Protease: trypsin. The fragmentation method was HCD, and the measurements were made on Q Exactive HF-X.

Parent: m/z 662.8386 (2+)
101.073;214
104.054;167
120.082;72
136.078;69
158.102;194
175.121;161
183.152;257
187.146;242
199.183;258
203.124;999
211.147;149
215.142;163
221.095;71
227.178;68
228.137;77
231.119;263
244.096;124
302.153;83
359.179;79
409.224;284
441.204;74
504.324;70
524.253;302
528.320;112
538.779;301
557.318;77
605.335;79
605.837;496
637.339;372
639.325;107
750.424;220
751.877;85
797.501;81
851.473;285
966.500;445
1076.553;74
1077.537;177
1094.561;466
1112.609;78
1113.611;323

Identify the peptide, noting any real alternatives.
MVQDTLLDSFR
Est. probability: 0.99

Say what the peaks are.
101.073 → immonium Q
104.054 → immonium M
120.082 → immonium F
175.121 → y1
187.146 → int. TL-28
199.183 → int. LL-28
203.124 → a2
215.142 → int. TL
227.178 → int. LL
228.137 → int. VQ
231.119 → b2
244.096 → int. QD
359.179 → b3
409.224 → y3
524.253 → y4
538.779 → y9-18^2
637.339 → y5
750.424 → y6
851.473 → y7
966.500 → y8
1076.553 → y9-18
1077.537 → y9-17
1094.561 → y9